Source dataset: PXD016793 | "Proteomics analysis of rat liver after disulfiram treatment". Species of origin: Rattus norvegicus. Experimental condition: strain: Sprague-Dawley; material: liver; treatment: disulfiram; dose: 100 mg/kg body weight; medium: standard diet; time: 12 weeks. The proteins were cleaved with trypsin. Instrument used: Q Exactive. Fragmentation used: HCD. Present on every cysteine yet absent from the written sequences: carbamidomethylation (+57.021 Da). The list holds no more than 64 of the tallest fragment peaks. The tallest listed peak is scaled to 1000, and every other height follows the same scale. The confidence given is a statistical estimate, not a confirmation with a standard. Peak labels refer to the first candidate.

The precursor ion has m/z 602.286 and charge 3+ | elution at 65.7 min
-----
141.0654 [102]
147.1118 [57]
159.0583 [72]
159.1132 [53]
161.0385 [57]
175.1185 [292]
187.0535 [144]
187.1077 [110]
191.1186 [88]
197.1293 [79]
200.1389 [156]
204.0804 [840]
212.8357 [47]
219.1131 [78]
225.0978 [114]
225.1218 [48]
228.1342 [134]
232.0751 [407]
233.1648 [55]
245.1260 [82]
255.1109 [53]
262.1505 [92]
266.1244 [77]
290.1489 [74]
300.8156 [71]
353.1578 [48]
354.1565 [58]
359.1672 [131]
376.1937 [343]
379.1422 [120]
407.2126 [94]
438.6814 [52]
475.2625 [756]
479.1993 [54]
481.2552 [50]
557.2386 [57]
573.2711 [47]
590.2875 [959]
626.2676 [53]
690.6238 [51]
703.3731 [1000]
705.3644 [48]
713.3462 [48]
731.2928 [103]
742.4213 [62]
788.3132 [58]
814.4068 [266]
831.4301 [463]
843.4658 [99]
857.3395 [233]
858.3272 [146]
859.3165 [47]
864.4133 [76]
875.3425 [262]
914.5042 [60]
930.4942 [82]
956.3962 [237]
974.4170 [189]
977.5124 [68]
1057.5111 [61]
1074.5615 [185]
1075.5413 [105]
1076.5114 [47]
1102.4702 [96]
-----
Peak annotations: 175.1185 y1; 262.1505 y2; 376.1937 y3; 475.2625 y4; 590.2875 y5; 703.3731 y6; 831.4301 y7; 930.4942 y8; 1074.5615 y10; 232.0751 b2; 379.1422 b3; 731.2928 b6; 788.3132 b7; 875.3425 b8; 974.4170 b9; 1102.4702 b10; 245.1260 y2-NH3; 359.1672 y3-NH3; 814.4068 y7-NH3; 407.2126 y7-H2O(2+); 857.3395 b8-H2O; 956.3962 b9-H2O; 479.1993 b9-NH3(2+); 204.0804 a2; 159.1132 SV-CO internal; 187.1077 SV internal; 200.1389 VQ-CO internal; 225.0978 SH internal; 228.1342 VQ internal; 266.1244 HQ internal; 353.1578 SHQ internal
Leading candidate: CAFSHQGSVQLDVNSR
How sure: very high
Modified residues: only the fixed ones; Molecular formula: C74H117N25O26S; Calculated monoisotopic mass: 1803.8322 Da; Matched intensity: 78%; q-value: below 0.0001; Observed mass: 1803.836 Da; Residues the ladder does not order: C1-A2, S4-Q6
Probable co-eluting peptide: FAAATGATPIAGR [z=2] - 219.1131 b2; 290.1489 b3; 742.4213 y8; 843.4658 y9; 914.5042 y10